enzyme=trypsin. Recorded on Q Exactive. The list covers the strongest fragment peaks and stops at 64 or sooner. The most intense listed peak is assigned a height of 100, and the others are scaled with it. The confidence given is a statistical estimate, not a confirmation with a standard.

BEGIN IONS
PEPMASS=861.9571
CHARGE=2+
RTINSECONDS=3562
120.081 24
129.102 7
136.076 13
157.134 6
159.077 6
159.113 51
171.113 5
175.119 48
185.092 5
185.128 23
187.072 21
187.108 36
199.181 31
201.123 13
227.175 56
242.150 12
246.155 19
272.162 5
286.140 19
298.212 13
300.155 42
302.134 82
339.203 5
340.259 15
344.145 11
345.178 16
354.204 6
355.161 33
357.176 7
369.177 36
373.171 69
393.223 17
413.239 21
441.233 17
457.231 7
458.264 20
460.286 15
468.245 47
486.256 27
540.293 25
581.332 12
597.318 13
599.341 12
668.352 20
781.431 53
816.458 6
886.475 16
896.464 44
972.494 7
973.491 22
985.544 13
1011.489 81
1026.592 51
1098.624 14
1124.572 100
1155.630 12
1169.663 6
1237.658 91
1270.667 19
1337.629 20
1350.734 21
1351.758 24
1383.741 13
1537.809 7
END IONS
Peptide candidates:
#1 SVDALLIDDIQFFAR (99%)
Calculated monoisotopic mass: 1721.8988 Da
Share of listed intensity explained: 77%
Backbone bonds with an ion: 13 of 14
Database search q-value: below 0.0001
Measured neutral mass: 1721.900 Da
Order not shown by the fragments: S1-V2
Explained peaks: y9 1124.57, y10 1237.66, b3 302.13, y8 1011.49, b4 373.17, int LL 227.18, y6 781.43, a2 159.11, y1 175.12, b5-H2O 468.25, y7 896.46, int DAL 300.16, b2 187.11, b4-H2O 355.16, int LL-CO 199.18, b5 486.26, y4 540.29, imm. F 120.08, int AL 185.13, int DA 187.07, y11 1350.73, int DALL 413.24, a5 458.26, y5 668.35, int VDA 286.14, y2 246.16, y3 393.22, a4 345.18, int LLI 340.26, int ALL 298.21, b6 599.34, b6-H2O 581.33, int IQ 242.15, int IDD 344.15, int DIQ 357.18, int LIDD 457.23, int AL-CO 157.13, int DA-CO 159.08